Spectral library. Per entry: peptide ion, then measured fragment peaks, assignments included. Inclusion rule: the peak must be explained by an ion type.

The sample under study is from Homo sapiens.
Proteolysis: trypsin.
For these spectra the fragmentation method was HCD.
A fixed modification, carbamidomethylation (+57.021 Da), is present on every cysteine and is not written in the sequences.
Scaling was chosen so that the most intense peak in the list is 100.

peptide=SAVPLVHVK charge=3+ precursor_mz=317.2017
(110.073, 22) "immonium H"
(129.104, 26) "y1-H2O"
(130.088, 21) "y1-NH3"
(131.083, 100) "a2"
(147.115, 26) "y1"
(159.079, 47) "b2"
(246.185, 18) "y2"
(258.148, 5) "b3"
(310.215, 5) "VPL internal"
(336.207, 15) "VHV internal"
(346.731, 29) "y6(2+)"
(350.224, 25) "LVH internal"
(383.245, 36) "y3"
(447.279, 24) "PLVH internal"
(449.292, 11) "LVHV internal"
(482.315, 48) "y4"
(546.347, 20) "PLVHV internal"
(595.401, 54) "y5"
(692.456, 41) "y6"
Estimated confidence: 0.99

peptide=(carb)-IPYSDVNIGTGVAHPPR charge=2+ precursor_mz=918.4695
(233.127, 6) "PY-CO internal"
(254.149, 3) "b2"
(261.122, 4) "PY internal"
(272.171, 3) "y2"
(348.155, 5) "PYS internal"
(369.223, 52) "y3"
(463.181, 13) "PYSD internal"
(506.282, 7) "y4"
(562.249, 9) "PYSDV internal"
(577.320, 6) "y5"
(609.340, 4) "y12(2+)"
(676.289, 9) "PYSDVN internal"
(710.368, 6) "y14(2+)"
(733.409, 6) "y7"
(791.904, 3) "y15(2+)"
(831.418, 7) "b16(2+)"
(831.918, 12) "y16-NH3(2+)"
(834.457, 5) "y8"
(840.426, 100) "y16(2+)"
(909.960, 9) "p-NH3(2+)"
(910.464, 11) "p-NH3(2+) iso1"
(1004.564, 9) "y10"
(1118.604, 20) "y11"
(1217.673, 7) "y12"
(1332.697, 5) "y13"
(1419.729, 8) "y14"
(1582.792, 3) "y15"
Estimated confidence: 0.99

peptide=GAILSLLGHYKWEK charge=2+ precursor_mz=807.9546
(129.102, 7) "y1-H2O"
(130.087, 5) "y1-NH3"
(147.113, 15) "y1"
(214.155, 6) "a3"
(242.150, 55) "b3"
(258.145, 11) "y2-H2O"
(276.156, 22) "y2"
(327.240, 8) "a4"
(355.233, 15) "b4"
(414.271, 3) "a5"
(424.256, 35) "b5-H2O"
(442.266, 19) "b5"
(462.235, 47) "y3"
(527.357, 7) "a6"
(537.340, 31) "b6-H2O"
(555.352, 25) "b6"
(587.326, 3) "y9(2+)"
(590.330, 18) "y4"
(630.839, 20) "y10(2+)"
(640.441, 3) "a7"
(650.420, 10) "b7-H2O"
(668.434, 19) "b7"
(670.380, 7) "b12(2+)"
(687.384, 36) "y11(2+)"
(725.458, 5) "b8"
(734.902, 51) "b13(2+)"
(753.393, 25) "y5"
(798.949, 100) "p-H2O(2+)"
(834.523, 3) "a9"
(862.516, 17) "b9"
(890.452, 20) "y6"
(929.456, 3) "y7-H2O"
(947.475, 92) "y7"
(1025.576, 16) "b10"
(1060.559, 54) "y8"
(1153.677, 32) "b11"
(1173.640, 18) "y9"
(1260.674, 45) "y10"
(1321.745, 11) "b12-H2O"
(1373.765, 17) "y11"
(1468.803, 15) "b13"
Estimated confidence: 0.99